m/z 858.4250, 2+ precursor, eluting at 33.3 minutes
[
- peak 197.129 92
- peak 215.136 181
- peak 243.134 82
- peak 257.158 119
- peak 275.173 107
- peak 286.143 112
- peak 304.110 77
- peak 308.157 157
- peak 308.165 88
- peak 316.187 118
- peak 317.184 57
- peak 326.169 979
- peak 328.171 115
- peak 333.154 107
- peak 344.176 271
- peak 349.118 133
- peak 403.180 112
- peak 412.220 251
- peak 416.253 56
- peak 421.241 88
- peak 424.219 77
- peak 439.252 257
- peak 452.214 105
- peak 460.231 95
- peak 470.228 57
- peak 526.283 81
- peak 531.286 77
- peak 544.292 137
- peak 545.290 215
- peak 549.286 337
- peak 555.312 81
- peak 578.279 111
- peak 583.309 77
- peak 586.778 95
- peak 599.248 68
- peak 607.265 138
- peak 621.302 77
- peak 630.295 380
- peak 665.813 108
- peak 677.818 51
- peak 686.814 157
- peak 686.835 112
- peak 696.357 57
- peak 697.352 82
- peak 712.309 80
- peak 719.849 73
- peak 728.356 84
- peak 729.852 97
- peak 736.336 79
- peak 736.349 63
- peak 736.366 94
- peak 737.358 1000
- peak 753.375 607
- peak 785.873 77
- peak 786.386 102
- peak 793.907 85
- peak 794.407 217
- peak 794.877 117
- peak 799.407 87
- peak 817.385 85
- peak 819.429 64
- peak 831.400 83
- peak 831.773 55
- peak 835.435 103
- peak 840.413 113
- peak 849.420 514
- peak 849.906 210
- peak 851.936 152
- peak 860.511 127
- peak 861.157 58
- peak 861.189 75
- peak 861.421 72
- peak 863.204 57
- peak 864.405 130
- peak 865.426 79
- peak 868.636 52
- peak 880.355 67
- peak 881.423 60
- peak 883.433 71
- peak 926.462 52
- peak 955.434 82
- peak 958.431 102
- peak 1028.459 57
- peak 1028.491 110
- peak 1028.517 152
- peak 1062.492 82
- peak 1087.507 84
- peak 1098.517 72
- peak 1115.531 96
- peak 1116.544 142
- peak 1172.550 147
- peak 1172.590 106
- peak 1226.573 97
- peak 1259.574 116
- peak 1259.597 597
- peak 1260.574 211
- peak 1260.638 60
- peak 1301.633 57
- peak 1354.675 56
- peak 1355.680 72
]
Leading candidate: EITISGSFQGFHHQK
Chance of being right: 99%
Formula: C77H114N22O23; Precursor mass error: -4.2 ppm; Intensity explained: 58%; Backbone bonds with an ion: 13 of 14; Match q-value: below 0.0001; From protein: Gasdermin-B (GSDMB, Q8TAX9); Protein's organism: Homo sapiens; Measured neutral mass: 1714.835 Da
Peak labels: 215.136 = a2, 243.134 = b2, 257.158 = y2-H2O, 275.173 = y2, 316.187 = a3, 326.169 = b3-H2O, 333.154 = int(FQG), 344.176 = b3, 403.180 = int(HHQ), 412.220 = y3, 439.252 = b4-H2O, 526.283 = b5-H2O, 544.292 = b5, 549.286 = y4, 578.279 = y10-NH3^2, 583.309 = b6-H2O, 586.778 = y10^2, 621.302 = y11-H2O^2, 630.295 = y11^2, 686.835 = y12^2, 696.357 = y5, 728.356 = y13-H2O^2, 736.349 = y6-NH3, 737.358 = y13^2, 753.375 = y6, 793.907 = y14^2, 835.435 = b8, 849.420 = parent-H2O^2, 849.906 = parent-NH3^2, 864.405 = y7-NH3, 881.423 = y7, 1028.517 = y8, 1098.517 = y9-NH3, 1115.531 = y9, 1172.550 = y10, 1259.597 = y11, 1354.675 = y12-H2O, 1355.680 = y12-H2O+i

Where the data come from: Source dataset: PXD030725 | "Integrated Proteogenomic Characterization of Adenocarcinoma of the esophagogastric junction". Species of origin: Homo sapiens. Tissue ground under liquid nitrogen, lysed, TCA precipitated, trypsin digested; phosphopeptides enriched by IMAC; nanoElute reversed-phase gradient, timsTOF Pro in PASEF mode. Conditions of this sample: material: esophagogastric junction tissue. Protease for the digest: trypsin.